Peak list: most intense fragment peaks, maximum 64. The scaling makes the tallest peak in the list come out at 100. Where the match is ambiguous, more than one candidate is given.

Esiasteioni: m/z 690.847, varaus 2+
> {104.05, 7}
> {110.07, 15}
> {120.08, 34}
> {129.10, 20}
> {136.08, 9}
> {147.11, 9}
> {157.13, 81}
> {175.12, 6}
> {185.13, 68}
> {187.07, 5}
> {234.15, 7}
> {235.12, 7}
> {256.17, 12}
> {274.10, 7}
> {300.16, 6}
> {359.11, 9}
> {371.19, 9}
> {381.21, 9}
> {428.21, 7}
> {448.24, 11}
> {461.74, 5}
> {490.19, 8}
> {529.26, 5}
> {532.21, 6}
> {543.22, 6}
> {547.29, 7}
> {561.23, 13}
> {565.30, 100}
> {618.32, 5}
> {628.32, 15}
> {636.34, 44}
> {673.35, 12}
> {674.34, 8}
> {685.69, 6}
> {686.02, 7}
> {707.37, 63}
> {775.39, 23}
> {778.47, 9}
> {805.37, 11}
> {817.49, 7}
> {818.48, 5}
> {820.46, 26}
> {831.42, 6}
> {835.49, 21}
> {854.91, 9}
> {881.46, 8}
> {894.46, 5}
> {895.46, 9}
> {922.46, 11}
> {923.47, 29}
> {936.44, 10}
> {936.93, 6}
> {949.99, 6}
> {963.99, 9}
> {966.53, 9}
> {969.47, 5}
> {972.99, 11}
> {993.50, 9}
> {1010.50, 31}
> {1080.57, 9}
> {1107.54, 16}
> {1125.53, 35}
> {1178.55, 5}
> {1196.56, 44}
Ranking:
1. ALADSCIAAPSFSK (confidence 99%)
Formula: C60H97N15O20S | Calculated mass: 1379.6755 Da | Explained intensity: 65% | Backbone bonds with an ion: 11 of 13 | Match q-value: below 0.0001 | Organism: Akkermansia muciniphila | Precursor neutral mass: 1379.679 Da | Residues the ladder does not order: A1-L2, P10-S11
Labelled peaks: y1 +K (147.11), y2 +S (234.15), y3 +F (381.21), y5 +PS (565.30), y6 +A (636.34), y7 +A (707.37), y8 +I (820.46), y9 +C (923.47), y10 +S (1010.50), y11 +D (1125.53), y12 +A (1196.56), b2 +AL (185.13), b3 +A (256.17), b4 +D (371.19), b6 +SC (561.23), y1-H2O (129.10), y5-H2O (547.29), y6-H2O (618.32), y12-H2O (1178.55), b6-H2O (543.22), a2 (157.13), int AD (187.07), int ADS (274.10), int LAD (300.16), immonium F (120.08)
Another precursor seems to contribute: GSRPMVFFANMGPLRQHK (3+, m/z 691.69): b5 (529.26), b6 (628.32), b7 (775.39), y6 (778.47), y7 (835.49), b8 (922.46), y8 (966.53), b9 (993.50), y9 (1080.57), b10 (1107.54)

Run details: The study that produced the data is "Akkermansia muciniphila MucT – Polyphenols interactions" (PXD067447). Origin (species): Akkermansia muciniphila ATCC BAA-835. Sample details: strain: MucT (ATCC BAA-835); material: cells; medium: basal medium; treatment: vehicle control; time: 21 h. The protease here was trypsin. The fragmentation method was HCD, and the measurements were made on Orbitrap Exploris 480.